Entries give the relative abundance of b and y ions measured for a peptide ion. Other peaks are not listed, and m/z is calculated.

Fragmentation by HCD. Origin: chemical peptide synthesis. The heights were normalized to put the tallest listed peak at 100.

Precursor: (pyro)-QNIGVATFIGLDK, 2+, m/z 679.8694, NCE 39
	147.113 15 y1
	226.082 14 b2
	262.140 37 y2
	339.166 62 b3
	375.224 14 y3
	396.188 100 b4
	432.245 67 y4
	495.256 12 b5
	545.329 29 y5
	566.293 3 b6
	692.398 17 y6
	793.445 18 y7
	864.483 39 y8
	963.551 4 y9
	1020.572 9 y10

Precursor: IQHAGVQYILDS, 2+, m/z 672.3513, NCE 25
	106.050 5 y1
	221.077 45 y2
	242.150 5 b2
	334.161 38 y3
	367.701 7 b7^2+
	379.209 6 b3
	447.245 9 y4
	449.233 100 b8^2+
	450.246 8 b4
	505.775 90 b9^2+
	507.267 4 b5
	562.317 21 b10^2+
	606.336 18 b6
	610.308 5 y5
	619.830 32 b11^2+
	734.394 32 b7
	738.367 2 y6
	897.458 72 b8
	1010.542 81 b9
	1102.553 1 y10
	1123.626 21 b10
	1238.653 1 b11

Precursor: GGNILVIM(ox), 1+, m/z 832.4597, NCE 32
	115.050 2 b2
	166.053 39 y1
	229.093 22 b3
	279.137 56 y2
	342.177 100 b4
	378.206 9 y3
	455.261 51 b5
	491.290 5 y4
	554.330 52 b6
	667.414 8 b7

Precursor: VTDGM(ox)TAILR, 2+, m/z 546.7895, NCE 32
	175.119 30 y1
	201.123 30 b2
	288.203 21 y2
	401.287 13 y3
	472.324 26 y4
	497.255 9 y9^2+
	573.372 46 y5
	720.407 13 y6
	777.429 49 y7
	892.456 100 y8
	993.503 38 y9

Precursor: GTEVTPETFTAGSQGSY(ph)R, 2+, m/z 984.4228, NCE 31
	159.076 8 b2
	175.119 7 y1
	288.119 22 b3
	387.187 8 b4
	488.235 12 b5
	562.202 10 y4
	740.809 40 y13^2+
	791.333 20 y14^2+
	834.314 40 y7
	1006.399 34 y9
	1153.467 25 y10
	1254.515 23 y11
	1383.558 8 y12
	1480.610 100 y13
	1581.658 22 y14